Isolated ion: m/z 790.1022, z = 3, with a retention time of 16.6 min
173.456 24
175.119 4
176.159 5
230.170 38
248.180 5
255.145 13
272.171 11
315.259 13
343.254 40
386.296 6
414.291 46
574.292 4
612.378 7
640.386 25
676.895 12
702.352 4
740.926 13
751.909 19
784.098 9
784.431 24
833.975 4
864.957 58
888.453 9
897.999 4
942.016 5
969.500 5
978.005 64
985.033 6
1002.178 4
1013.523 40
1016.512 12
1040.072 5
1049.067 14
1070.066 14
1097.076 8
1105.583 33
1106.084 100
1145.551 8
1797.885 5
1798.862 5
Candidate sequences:
1. [+229.1629]-LAPEPEK[+229.1629]EQVSQSSQPR, probability 0.99
PTMs: a TMT 6/10/11-plex tag on the N-terminus and a TMT 6/10/11-plex tag on K7 | Precursor error: +2.0 ppm | Matched intensity: 71% | Bond coverage: 12 of 16 | Source protein: Specifically androgen-regulated gene protein (SARG, Q9BW04) | Position in protein: 164-180 | Precursor neutral mass: 2367.285 Da
Labelled peaks: y15²⁺ at 978.01, y13²⁺ at 864.96, b2 at 414.29, b1 at 343.25, y16²⁺ at 1013.52, tag ion at 230.17, b4 at 640.39, precursor-NH3³⁺ at 784.43, y11²⁺ at 751.91, b15²⁺ at 1049.07, a1 at 315.26, y2-NH3 at 255.15, b9²⁺ at 740.93, y9 at 1016.51, b8²⁺ at 676.90, y2 at 272.17, precursor-H2O³⁺ at 784.10, y8 at 888.45, y10 at 1145.55, b7²⁺ at 612.38, b14²⁺ at 985.03, a2 at 386.30, y15-NH3²⁺ at 969.50, b11²⁺ at 833.98, b12²⁺ at 898.00, y5 at 574.29, y6 at 702.35, y1 at 175.12

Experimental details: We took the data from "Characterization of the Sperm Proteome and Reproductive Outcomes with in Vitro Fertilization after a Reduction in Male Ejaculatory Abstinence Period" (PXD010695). In terms of species, the sample is from Homo sapiens. Conditions of this sample: material: sperm from semen; clinical group: normal. Protease for the digest: trypsin. MS/MS on Orbitrap Fusion, fragmentation by HCD.